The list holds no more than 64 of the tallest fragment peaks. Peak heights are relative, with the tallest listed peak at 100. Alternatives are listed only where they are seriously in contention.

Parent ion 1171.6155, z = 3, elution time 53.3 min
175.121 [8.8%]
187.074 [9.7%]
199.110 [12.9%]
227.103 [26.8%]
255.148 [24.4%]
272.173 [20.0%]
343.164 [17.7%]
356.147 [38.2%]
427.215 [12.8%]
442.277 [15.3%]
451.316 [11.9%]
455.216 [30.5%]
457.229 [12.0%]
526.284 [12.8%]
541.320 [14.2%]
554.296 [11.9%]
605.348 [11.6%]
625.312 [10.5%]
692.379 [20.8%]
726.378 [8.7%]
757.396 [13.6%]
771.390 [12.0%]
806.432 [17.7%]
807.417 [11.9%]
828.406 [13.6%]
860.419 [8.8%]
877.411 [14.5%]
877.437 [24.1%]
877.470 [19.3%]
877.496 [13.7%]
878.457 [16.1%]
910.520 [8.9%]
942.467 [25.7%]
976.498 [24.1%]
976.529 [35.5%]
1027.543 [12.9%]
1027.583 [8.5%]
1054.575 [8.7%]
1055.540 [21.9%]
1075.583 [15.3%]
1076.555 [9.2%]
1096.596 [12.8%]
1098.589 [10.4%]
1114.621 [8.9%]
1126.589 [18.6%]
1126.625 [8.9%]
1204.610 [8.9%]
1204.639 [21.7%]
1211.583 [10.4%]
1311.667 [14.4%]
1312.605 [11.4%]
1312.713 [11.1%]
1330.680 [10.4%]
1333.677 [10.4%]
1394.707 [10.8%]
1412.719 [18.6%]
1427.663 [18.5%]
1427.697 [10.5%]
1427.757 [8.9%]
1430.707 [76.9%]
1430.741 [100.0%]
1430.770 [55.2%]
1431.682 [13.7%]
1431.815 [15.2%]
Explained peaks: y1 at 175.121, y2 at 272.173, y4 at 442.277, y5 at 605.348, y6 at 692.379, y7 at 806.432, y8 at 877.437, y9 at 976.529, y10 at 1075.583, y11 at 1204.639, y12 at 1333.677, y13 at 1430.741, y2-17 at 255.148, y8-17 at 860.419, y13-18 at 1412.719, internal IDN at 343.164, internal PEE at 356.147, internal PEEV at 455.216, internal EEVV at 457.229
Putative peptide: (+304.21)-RPSIANLAGENSIIDNLPEEVVANSYGLPR, probability 90%
Elemental formula: C146[13C]7H250N43[15N]O50; Calculated mass: 3511.8578 Da; Backbone bonds with an ion: 12 of 29; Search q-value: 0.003; Observed mass: 3511.825 Da; Specificity: one end was not made by the enzyme; Stretches of unproven order: R1-L17, G27-L28

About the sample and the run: Sample origin: Arachis hypogaea. Sample details: run type: fraction series; material: shell; extract: high-pH reversed-phase peptide fraction; itraq channels: mixed treatment conditions. Proteins were cut into peptides with trypsin. For these measurements the instrument was TripleTOF 5600.